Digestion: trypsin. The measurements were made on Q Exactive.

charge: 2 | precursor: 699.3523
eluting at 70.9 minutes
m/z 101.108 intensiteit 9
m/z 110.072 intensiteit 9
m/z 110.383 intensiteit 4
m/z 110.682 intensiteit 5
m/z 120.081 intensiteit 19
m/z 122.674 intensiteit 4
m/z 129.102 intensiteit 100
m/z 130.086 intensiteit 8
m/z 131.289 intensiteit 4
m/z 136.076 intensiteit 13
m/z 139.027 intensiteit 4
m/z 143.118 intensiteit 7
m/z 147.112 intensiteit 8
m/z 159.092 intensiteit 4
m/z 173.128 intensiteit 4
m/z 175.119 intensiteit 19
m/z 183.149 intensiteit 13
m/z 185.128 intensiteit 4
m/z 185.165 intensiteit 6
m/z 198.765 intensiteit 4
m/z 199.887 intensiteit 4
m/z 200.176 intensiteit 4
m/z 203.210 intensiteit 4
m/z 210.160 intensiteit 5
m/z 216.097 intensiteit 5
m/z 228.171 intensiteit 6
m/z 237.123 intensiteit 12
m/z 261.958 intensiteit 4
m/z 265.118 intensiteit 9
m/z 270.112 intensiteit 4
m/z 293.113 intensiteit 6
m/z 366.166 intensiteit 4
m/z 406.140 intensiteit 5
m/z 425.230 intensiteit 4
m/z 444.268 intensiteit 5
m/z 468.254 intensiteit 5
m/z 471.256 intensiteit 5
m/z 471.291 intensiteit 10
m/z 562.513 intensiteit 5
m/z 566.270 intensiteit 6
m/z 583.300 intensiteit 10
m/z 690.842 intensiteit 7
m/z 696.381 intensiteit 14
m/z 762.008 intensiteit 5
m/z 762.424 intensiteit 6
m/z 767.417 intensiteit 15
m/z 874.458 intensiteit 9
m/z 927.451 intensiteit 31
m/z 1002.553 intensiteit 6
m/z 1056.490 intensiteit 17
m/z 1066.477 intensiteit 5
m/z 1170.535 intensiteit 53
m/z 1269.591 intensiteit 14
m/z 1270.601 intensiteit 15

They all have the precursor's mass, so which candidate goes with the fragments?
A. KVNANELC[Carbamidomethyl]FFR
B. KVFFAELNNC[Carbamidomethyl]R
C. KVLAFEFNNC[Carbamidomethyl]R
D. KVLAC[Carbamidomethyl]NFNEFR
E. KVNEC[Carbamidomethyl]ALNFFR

E
b and y ions matched in the spectrum: 5 for A, 4 for B, 4 for C, 4 for D and 9 for E.

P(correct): 99%
Labelled peaks:
mz,ion
175.119,y1+
583.300,y4+
696.381,y5+
767.417,y6+
927.451,y7+
1056.490,y8+
1170.535,y9+
228.171,b2+
471.256,b4+
566.270,y4-NH3+
210.160,b2-H2O+
101.108,a1+
200.176,a2+
690.842,precursor-NH3++
185.128,internal AL
120.081,F immonium